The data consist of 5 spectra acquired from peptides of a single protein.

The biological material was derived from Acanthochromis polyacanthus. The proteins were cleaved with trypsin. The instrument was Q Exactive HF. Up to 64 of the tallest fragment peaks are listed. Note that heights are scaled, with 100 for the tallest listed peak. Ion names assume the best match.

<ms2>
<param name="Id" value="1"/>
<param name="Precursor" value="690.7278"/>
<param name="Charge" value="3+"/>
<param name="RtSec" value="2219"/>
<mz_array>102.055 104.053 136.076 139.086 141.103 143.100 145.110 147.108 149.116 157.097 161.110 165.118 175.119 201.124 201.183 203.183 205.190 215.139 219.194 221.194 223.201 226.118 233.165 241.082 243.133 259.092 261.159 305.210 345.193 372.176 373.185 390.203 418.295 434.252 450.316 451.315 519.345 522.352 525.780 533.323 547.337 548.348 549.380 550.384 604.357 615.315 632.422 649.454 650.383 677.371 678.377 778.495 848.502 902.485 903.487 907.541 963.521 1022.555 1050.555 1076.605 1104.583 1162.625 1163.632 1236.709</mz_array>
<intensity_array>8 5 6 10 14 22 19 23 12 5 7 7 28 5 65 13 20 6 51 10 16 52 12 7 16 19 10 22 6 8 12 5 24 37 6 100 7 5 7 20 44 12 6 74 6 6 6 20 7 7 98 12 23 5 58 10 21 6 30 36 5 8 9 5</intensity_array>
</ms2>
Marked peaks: 102.06: E immonium, 104.05: M immonium, 215.14: int(LE-CO), 226.12: int(PQ), 233.17: int(FL-CO), 241.08: int(EE-H2O), 243.13: int(LE), 259.09: int(EE), 261.16: int(FL), 305.21: cleaved tag, 372.18: int(LEE), 373.19: int(PQF), 390.20: int(FLE), 434.25: b1, 451.32: y1, 519.35: a2, 547.34: b2, 550.38: y2, 615.32: int(PQFLE), 632.42: y3-NH3, 649.45: y3, 650.38: a3, 678.38: b3, 778.50: y4, 903.49: b5, 907.54: y5, 1022.56: a6, 1050.56: b6, 1163.63: b7
Proposed peptide: (+304.21)-EIMPQFLEEVVK(+304.21)
Chance of being right: 99%

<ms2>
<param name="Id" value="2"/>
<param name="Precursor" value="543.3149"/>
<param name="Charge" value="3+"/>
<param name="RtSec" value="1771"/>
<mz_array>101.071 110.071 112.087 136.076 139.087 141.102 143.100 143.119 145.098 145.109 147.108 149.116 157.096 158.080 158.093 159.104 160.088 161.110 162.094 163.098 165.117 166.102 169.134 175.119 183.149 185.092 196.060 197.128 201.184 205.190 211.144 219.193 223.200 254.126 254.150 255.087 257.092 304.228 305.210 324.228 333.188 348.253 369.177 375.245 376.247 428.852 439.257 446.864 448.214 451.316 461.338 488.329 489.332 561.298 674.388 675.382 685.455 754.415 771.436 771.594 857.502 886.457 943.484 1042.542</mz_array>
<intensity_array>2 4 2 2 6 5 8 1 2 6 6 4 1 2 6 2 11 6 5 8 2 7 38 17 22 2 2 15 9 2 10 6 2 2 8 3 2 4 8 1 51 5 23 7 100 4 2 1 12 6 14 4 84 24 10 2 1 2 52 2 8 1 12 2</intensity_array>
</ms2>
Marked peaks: 112.09: R-NH3 immonium, 157.10: int(VG), 158.09: y1-NH3, 169.13: int(PV-CO), 175.12: y1, 183.15: int(IP-CO), 197.13: int(PV), 211.14: int(IP), 254.15: int(PVG), 305.21: cleaved tag, 324.23: int(PLL), 333.19: y3, 348.25: a1, 369.18: int(PVGD), 376.25: b1, 439.26: int(DPLL), 448.21: y4, 461.34: a2, 489.33: b2, 561.30: y5, 674.39: y6, 685.46: b4, 754.42: y7-NH3, 771.44: y7, 857.50: b6, 886.46: y8, 943.48: y9, 1042.54: y10
Proposed peptide: (+304.21)-AIPVGDPLLDGTR
Chance of being right: 99%

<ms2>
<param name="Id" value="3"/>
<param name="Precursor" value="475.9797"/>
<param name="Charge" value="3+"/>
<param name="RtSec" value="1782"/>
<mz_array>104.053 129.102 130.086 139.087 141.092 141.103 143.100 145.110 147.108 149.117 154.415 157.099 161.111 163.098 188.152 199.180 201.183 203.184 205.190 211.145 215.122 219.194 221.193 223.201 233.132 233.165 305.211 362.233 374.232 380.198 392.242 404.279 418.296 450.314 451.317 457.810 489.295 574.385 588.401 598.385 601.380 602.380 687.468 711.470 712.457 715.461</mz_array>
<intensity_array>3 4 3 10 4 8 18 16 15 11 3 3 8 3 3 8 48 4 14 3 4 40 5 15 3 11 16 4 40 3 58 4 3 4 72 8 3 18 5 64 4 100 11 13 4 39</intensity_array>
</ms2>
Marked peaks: 211.15: int(PL), 305.21: cleaved tag, 392.24: b1, 451.32: y1, 489.30: b2, 574.39: a3, 598.39: y2, 602.38: b3, 687.47: a4, 711.47: y3, 715.46: b4
Proposed peptide: (+304.21)-SPLIIFK(+304.21)
Chance of being right: 99%

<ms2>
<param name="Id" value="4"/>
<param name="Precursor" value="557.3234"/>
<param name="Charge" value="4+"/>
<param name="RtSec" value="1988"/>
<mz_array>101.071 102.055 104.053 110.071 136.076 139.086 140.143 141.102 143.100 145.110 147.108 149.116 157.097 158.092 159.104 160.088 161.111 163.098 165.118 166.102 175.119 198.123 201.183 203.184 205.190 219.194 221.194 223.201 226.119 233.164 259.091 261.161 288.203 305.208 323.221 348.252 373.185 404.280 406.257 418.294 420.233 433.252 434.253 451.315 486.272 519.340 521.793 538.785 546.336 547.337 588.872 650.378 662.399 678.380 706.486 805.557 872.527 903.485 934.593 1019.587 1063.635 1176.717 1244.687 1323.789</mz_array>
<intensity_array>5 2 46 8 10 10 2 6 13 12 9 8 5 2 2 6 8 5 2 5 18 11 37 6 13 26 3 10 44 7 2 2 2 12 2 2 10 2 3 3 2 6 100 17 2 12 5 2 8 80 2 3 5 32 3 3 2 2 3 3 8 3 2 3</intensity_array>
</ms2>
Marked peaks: 101.07: Q immonium, 102.06: E immonium, 104.05: M immonium, 158.09: y1-NH3, 175.12: y1, 198.12: int(PQ-CO), 226.12: int(PQ), 233.16: int(FL-CO), 259.09: int(EE), 261.16: int(FL), 373.19: int(PQF), 406.26: a1, 434.25: b1, 486.27: int(PQFL), 519.34: a2, 547.34: b2, 588.87: y7(2+), 650.38: a3, 662.40: y8(2+), 678.38: b3, 706.49: y3, 805.56: y4, 903.49: b5, 934.59: y5, 1063.64: y6, 1176.72: y7, 1323.79: y8
Proposed peptide: (+304.21)-EIMPQFLEEVVK(+304.21)R
Chance of being right: 99%

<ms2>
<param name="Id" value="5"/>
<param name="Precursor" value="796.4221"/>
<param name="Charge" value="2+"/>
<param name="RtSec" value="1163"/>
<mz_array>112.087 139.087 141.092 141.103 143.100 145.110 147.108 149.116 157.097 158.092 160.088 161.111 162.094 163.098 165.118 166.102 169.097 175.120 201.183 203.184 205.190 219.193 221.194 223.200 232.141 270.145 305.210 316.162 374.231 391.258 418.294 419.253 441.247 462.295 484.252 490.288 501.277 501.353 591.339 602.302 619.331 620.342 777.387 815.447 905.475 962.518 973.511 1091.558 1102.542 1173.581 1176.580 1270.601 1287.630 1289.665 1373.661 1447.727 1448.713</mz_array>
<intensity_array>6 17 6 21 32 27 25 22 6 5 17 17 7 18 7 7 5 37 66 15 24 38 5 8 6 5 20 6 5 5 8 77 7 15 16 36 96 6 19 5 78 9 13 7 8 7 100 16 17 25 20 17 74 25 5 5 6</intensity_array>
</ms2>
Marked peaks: 112.09: R-NH3 immonium, 141.10: int(PA-CO), 158.09: y1-NH3, 169.10: int(PA), 175.12: y1, 232.14: y2, 270.15: int(PAT), 305.21: cleaved tag, 316.16: y3-NH3, 391.26: a1, 419.25: b1, 462.30: a2, 484.25: y5-NH3, 490.29: b2, 501.28: y5, 591.34: a3, 602.30: b3-NH3, 619.33: b3, 777.39: y7, 815.45: b5, 962.52: b6, 973.51: y9, 1091.56: b7, 1102.54: y10, 1173.58: y11
Proposed peptide: (+304.21)-NAEPVFEPATGR
Chance of being right: 99%

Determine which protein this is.
Aldehyde dehydrogenase 9 family, member A1a, tandem duplicate 2 (A0A3Q1F8D8).

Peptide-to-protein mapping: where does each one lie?
NAEPVFEPATGR (38-49), SPLIIFK (270-276), EIMPQFLEEVVK (310-321), EIMPQFLEEVVKR (310-322), AIPVGDPLLDGTR (325-337).

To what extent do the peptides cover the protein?
In residues: 45 of 505, or 9%.